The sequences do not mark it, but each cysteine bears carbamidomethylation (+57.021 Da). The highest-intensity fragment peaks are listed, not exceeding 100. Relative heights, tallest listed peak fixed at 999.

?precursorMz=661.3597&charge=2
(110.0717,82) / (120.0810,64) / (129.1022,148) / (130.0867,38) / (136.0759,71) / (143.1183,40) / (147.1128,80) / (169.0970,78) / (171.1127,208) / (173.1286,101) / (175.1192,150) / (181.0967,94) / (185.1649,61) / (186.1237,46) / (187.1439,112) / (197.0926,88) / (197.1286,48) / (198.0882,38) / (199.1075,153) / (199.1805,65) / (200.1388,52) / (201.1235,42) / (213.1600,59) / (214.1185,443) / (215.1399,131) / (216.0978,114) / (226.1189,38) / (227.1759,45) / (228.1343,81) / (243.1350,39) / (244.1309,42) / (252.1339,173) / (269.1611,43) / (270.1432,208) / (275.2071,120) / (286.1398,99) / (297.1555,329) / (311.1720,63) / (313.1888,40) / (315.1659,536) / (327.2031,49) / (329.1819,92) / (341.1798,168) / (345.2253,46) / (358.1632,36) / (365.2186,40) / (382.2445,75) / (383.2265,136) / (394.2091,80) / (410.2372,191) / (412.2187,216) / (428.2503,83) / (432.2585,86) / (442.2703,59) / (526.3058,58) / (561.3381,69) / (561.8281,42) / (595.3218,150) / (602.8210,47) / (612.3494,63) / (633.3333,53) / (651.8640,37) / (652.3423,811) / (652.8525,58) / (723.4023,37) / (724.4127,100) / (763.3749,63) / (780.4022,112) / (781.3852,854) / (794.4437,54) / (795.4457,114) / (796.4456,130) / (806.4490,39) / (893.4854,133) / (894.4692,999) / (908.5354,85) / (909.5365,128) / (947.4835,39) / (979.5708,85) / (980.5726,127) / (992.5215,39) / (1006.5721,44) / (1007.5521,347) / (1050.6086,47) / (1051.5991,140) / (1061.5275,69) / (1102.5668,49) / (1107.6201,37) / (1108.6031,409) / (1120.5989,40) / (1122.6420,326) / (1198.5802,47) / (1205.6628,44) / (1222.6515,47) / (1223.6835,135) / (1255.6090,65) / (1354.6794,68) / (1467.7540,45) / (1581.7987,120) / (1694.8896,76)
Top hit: VNTLLQ[Deamidated]GYSGIR (99%)
PTMs: deamidation on Q6 | Monoisotopic mass: 1320.7038 Da | Error: +0.8 ppm | Explained intensity: 55% | Cleavages seen: 10 of 11 | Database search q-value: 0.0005 | Observed mass: 1320.705 Da | Order taken from the database: G10-I11
Annotated peaks: 136.08 = imm(Y), 143.12 = internal GI-CO, 171.11 = internal GI, 175.12 = y1, 186.12 = a2, 187.14 = internal TL-CO, 197.09 = b2-NH3, 197.13 = internal TL-H2O, 198.09 = internal NT-H2O, 199.18 = internal LL-CO, 214.12 = b2, 215.14 = internal TL, 216.10 = internal NT, 227.18 = internal LL, 243.14 = internal LQ[Deamidated], 297.16 = b3-H2O, 311.17 = internal NTL-H2O, 315.17 = b3, 329.18 = internal NTL, 345.23 = y3, 410.24 = b4-H2O, 428.25 = b4, 432.26 = y4, 442.27 = internal NTLL, 595.32 = y5, 602.82 = y11-H2O^2, 652.34 = y6, 652.85 = precursor-NH3^2, 763.37 = y7-H2O, 781.39 = y7, 894.47 = y8, 1007.55 = y9, 1108.60 = y10, 1222.65 = y11

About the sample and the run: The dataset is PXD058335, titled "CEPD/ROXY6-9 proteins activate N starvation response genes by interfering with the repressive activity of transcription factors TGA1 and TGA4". The sample material stems from Arabidopsis thaliana. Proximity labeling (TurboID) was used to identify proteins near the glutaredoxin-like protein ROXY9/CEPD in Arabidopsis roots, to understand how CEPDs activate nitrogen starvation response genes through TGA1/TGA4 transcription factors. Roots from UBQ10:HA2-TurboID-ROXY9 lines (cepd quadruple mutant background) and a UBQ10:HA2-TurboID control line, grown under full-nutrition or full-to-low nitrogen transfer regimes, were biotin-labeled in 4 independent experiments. Experimental condition: strain: Col-0; material: root; treatment: biotin 150 µM, 1 h; extract: streptavidin pull-down of biotinylated proteins. The protease used was trypsin. The instrument used was Q Exactive HF. The software merged each recognised isotope cluster into one peak at charge 1.